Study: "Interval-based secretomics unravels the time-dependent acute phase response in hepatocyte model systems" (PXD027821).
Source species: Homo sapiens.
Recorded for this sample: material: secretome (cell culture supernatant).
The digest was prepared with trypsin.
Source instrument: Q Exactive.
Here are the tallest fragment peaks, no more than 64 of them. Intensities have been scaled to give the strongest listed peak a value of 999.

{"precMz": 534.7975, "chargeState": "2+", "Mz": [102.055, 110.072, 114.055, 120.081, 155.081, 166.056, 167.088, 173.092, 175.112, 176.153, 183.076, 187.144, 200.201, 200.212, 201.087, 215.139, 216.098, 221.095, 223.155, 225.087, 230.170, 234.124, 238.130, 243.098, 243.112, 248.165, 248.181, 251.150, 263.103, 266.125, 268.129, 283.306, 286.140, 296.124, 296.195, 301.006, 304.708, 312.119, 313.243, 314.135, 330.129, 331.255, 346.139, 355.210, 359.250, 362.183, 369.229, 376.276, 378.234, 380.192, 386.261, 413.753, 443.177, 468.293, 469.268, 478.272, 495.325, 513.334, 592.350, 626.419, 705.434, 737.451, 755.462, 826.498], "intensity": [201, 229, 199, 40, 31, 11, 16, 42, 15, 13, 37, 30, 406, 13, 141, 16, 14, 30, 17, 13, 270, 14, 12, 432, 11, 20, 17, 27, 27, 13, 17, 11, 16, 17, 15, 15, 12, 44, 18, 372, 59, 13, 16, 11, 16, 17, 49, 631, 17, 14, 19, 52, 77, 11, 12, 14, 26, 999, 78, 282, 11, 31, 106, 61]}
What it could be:
- [Acetyl]-AEAELHK[TMT6plex] (confidence 50%)
- [Acetyl]-AEAEIHK[TMT6plex] (confidence 50%)
Leucine and isoleucine cannot be told apart here.
Neutral mass: 1067.580 Da
Fragment matches under the best match: 513.334 [y2], 376.276 [y1], 243.098 [b2], 314.135 [b3], 626.419 [y3], 230.170 [tag ion], 110.072 [imm H], 102.055 [imm E], 114.055 [b1], 201.087 [int. EA], 755.462 [y4], 443.177 [b4], 826.498 [y5], 330.129 [int. EAE], 413.753 [y5++], 369.229 [y4-H2O++], 312.119 [int. EAE-H2O], 173.092 [int. EA-CO], 183.076 [int. EA-H2O], 737.451 [y4-H2O], 251.150 [int. LH], 495.325 [y2-H2O], 378.234 [y4++], 223.155 [int. LH-CO], 362.183 [int. ELH-H2O], 296.124 [b3-H2O], 286.140 [a3], 359.250 [y1-NH3], 380.192 [int. ELH], 478.272 [y6++], 225.087 [b2-H2O], 469.268 [y6-H2O++]